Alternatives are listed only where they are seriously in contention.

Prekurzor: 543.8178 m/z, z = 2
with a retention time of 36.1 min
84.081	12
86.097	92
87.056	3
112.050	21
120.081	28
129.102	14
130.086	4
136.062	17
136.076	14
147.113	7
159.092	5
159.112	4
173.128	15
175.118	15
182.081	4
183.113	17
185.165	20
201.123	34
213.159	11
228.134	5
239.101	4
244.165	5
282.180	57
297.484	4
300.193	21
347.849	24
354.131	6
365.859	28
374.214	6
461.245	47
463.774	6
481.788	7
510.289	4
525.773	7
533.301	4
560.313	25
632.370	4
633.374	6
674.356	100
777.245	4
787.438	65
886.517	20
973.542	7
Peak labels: 84.081 imm K-NH3 | 86.097 imm L/I | 173.128 a2 | 175.118 y1 | 183.113 b2-H2O | 201.123 b2 | 282.180 b3-H2O | 300.193 b3 | 787.438 y8 | 886.517 y9 | 973.542 y10
Assignment: LSVSKAGAPTR
Confidence: 0.90
PTMs: none | Theoretical neutral mass: 1085.6193 Da | Matched intensity: 44% | Cleavages seen: 4 of 10 | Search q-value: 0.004 | Organism: Saccharomyces cerevisiae

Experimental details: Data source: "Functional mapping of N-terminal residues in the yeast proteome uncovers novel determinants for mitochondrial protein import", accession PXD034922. Material from Saccharomyces cerevisiae was analysed. Experimental condition: strain: BY4741; material: cells; genotype: ARD1-protein A tagged; treatment: bait Ard1p (NatA); extract: IgG affinity purification of translating ribosomes (sel-TRAP). Peptides were produced with trypsin as the protease. Instrument = Q Exactive; fragmentation = HCD.